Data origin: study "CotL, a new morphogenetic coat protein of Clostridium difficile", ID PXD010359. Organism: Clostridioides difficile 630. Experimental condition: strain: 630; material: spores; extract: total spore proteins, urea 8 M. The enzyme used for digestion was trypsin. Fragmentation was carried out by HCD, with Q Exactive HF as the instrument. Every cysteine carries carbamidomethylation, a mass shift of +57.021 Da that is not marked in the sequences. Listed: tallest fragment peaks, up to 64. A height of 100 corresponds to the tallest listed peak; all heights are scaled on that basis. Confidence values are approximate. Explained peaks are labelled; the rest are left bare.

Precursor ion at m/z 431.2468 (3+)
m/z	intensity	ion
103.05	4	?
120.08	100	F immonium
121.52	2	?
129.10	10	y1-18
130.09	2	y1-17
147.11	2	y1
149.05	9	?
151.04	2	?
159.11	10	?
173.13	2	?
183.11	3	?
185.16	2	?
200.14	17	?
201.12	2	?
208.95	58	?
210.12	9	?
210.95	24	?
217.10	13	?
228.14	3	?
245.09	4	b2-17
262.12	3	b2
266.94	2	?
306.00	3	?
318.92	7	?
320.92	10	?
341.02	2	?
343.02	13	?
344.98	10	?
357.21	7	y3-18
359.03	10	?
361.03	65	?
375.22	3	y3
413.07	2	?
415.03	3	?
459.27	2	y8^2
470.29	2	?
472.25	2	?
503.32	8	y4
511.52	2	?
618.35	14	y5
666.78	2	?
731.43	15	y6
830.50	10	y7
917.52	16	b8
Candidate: FNLSVLDKLDK [0.99]
Modified residues: none
Intensity explained: 40%
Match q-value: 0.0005
Protein: Ribulose-phosphate 3-epimerase (rpe, Q185J4)
Location: 147-157
Neutral mass: 1290.719 Da
Order not fixed by the main ion series: F1-N2, L9-D10